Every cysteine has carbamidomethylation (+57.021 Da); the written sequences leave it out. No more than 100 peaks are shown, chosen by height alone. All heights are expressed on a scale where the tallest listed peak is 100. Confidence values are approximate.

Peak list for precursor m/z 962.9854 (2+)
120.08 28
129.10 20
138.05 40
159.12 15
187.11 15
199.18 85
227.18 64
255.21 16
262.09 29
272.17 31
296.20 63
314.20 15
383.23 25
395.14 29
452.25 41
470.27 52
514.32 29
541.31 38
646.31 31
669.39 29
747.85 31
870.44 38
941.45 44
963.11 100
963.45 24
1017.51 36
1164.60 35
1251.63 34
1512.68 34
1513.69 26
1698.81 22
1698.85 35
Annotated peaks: 272.17 = y2 | 470.27 = y4 | 541.31 = y5 | 870.44 = y8 | 1017.51 = y9 | 1164.60 = y10 | 1251.63 = y11 | 1512.68 = y13 | 1698.81 = y15 | 227.18 = b2 | 314.20 = b3 | 514.32 = b5 | 747.85 = y13-H2O++ | 296.20 = b3-H2O | 199.18 = a2 | 187.11 = SV internal | 262.09 = TC internal | 395.14 = CSF internal | 120.08 = Imm-F | 1513.69 = y13 M+1
Proposed sequence: IISVTCSFFNSQAPTPR
Certainty: 99%
Elemental formula: C85H133N23O26S; Calculated mass: 1923.9513 Da; Explained intensity: 64%; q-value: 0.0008; Precursor neutral mass: 1923.956 Da; Stretches of unproven order: N10-Q12, P14-T15, P16-R17

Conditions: The protease used was trypsin. Fragmentation technique: HCD.